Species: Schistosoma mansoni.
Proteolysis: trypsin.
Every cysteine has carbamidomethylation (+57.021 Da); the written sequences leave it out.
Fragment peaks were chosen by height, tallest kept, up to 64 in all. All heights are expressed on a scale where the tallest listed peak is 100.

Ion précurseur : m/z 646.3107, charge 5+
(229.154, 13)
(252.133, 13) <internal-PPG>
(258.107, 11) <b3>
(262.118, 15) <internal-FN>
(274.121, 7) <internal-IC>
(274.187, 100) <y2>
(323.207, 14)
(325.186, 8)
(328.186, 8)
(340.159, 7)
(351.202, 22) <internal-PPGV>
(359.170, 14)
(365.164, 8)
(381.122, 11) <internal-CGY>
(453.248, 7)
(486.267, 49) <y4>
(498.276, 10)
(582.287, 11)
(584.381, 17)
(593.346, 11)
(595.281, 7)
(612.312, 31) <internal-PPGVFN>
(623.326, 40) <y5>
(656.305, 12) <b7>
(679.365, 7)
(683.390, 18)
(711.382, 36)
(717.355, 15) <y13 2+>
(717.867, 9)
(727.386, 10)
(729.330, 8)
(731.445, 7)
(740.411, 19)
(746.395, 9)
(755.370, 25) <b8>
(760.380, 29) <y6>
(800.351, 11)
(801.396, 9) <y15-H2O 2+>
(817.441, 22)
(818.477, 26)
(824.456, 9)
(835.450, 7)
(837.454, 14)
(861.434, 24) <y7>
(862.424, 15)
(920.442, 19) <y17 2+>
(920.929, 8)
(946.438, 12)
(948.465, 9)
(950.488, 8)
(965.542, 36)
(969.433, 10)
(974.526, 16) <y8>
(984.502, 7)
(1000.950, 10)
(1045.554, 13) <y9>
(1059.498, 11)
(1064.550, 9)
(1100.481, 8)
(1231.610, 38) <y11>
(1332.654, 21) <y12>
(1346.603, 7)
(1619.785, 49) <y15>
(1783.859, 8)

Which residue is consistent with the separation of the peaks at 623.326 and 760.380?
The residue mass of histidine (H) is 137.059, which matches the gap of 137.054.

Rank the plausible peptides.
EAGFPPGVFNVICGYGETTGEALTHHPDVR
Conf.: near certain

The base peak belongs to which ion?
The peak at m/z 274.187 is the ion y2, which here means the last 2 residues (VR), charge 1+.

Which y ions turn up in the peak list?
y2, y4, y5, y6, y7, y8, y9, y11, y12, y13, y15 and y17.